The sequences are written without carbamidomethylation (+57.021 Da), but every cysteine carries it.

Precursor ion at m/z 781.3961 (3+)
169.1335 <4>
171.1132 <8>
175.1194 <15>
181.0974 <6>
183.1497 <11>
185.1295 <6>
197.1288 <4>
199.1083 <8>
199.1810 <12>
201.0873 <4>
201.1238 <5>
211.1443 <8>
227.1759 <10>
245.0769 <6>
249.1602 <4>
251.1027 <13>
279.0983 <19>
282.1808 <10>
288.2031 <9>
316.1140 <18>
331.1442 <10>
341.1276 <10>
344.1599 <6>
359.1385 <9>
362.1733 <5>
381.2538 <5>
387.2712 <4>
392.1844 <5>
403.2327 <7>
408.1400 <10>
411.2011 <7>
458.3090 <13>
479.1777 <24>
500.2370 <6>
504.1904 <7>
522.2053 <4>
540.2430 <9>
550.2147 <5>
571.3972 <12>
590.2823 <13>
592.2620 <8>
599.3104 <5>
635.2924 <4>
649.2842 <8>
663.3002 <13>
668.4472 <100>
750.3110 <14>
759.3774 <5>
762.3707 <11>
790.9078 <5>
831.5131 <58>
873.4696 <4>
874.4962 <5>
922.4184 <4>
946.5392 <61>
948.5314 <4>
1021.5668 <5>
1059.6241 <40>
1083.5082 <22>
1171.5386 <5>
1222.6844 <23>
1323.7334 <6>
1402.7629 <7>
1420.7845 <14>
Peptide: YDEAIAVCPTYLDYPLAVLR - 99%
Modified residues: only the fixed ones
Calculated mass: 2341.1664 Da
Intensity explained: 77%
Bonds covered: 18 of 19
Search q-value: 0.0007
Protein: Tetratricopeptide repeat protein 1 (SMACR_03750, A0A8S8ZH66)
Location: 66-85
Organism: Sordaria macrospora
Assignments: 171.1132 internal-AV; 175.1194 y1; 181.0974 internal-PT-H2O; 183.1497 internal-PL-CO; 185.1295 internal-AI; 199.1083 internal-PT; 201.0873 internal-EA; 211.1443 internal-PL; 245.0769 internal-DE; 251.1027 a2; 279.0983 b2; 282.1808 internal-PLA; 288.2031 y2; 316.1140 internal-DEA; 331.1442 internal-AVC; 341.1276 internal-CPT-H2O; 344.1599 internal-PTY-H2O; 359.1385 internal-CPT; 362.1733 internal-PTY; 387.2712 y3; 392.1844 internal-YLD; 408.1400 b3; 458.3090 y4; 479.1777 b4; 522.2053 internal-CPTY; 571.3972 y5; 590.2823 internal-PTYLD; 592.2620 b5; 663.3002 b6; 668.4472 y6; 762.3707 b7; 790.9078 y13++; 831.5131 y7; 946.5392 y8; 1059.6241 y9; 1222.6844 y10; 1323.7334 y11; 1420.7845 y12

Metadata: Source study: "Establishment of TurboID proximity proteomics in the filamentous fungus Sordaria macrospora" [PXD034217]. Biological source: Sordaria macrospora. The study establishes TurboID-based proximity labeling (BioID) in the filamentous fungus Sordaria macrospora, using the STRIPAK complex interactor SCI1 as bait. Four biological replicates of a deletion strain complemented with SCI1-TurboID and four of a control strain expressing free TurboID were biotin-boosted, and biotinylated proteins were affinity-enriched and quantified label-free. Sample details: material: mycelium; medium: Sordaria Westergaard's medium with 50 nM biotin and 40 mg/L arginine; time: 4 days growth; treatment: biotin boost 10 µM, 30 min; extract: biotin affinity purification (Strep-Tactin). Proteins were subjected to digestion with trypsin. MS/MS acquired on Q Exactive HF. Where isotope peaks gave a fragment's charge, it was converted to its singly charged m/z.